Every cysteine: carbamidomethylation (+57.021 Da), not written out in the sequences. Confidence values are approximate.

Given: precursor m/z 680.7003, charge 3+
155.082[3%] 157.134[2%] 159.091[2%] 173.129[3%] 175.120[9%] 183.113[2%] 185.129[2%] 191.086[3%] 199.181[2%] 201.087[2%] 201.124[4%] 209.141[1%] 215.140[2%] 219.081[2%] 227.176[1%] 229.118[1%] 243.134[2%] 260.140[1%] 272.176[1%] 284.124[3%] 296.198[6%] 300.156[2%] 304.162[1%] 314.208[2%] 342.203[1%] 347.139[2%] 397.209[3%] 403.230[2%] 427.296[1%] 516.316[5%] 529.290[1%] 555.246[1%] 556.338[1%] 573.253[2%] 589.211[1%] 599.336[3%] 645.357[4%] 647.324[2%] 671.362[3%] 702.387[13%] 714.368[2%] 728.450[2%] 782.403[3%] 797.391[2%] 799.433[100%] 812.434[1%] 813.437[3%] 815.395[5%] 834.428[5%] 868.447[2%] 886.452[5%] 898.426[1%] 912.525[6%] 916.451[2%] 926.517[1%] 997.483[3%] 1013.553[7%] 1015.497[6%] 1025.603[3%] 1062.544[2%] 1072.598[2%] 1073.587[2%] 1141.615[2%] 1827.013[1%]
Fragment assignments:
| m/z | ion |
|---|---|
| 155.08 | int(PG) |
| 173.13 | a2 |
| 175.12 | y1 |
| 183.11 | b2-H2O |
| 199.18 | int(II-CO) |
| 201.09 | int(AE) |
| 201.12 | b2 |
| 215.14 | int(TI) |
| 227.18 | int(II) |
| 229.12 | int(VE) |
| 243.13 | int(IE) |
| 284.12 | int(PGE) |
| 296.20 | b3-H2O |
| 300.16 | int(GEL) |
| 304.16 | y2 |
| 314.21 | b3 |
| 342.20 | int(ELV) |
| 397.21 | int(LPGE) |
| 403.23 | y3 |
| 427.30 | b4 |
| 516.32 | y4 |
| 556.34 | b5 |
| 645.36 | y5 |
| 702.39 | y6 |
| 782.40 | y7-NH3 |
| 799.43 | y7 |
| 868.45 | b9-H2O |
| 886.45 | b9 |
| 912.53 | y8 |
| 997.48 | b10-H2O |
| 1015.50 | b10 |
| 1025.60 | y9 |
Best hit: VTIIESGDAELLPGELVER
Chance of being right: 99%
Molecular formula: C89H150N22O32; Calculated mass: 2039.0787 Da; Precursor mass error: +0.2 ppm; Share of listed intensity explained: 75%; Backbone bonds with an ion: 14 of 18; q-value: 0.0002; Protein: DNA-directed RNA polymerase subunit beta' (rpoC, A0ABY3Z3N9); Precursor neutral mass: 2039.079 Da

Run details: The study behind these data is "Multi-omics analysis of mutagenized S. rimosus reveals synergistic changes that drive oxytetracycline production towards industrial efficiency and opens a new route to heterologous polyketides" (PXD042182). Biological source: Streptomyces rimosus subsp. rimosus. Conditions of this sample: material: cells. Digestion enzyme: trypsin. Acquisition was done on Q Exactive HF. Where isotope peaks gave a fragment's charge, it was converted to its singly charged m/z.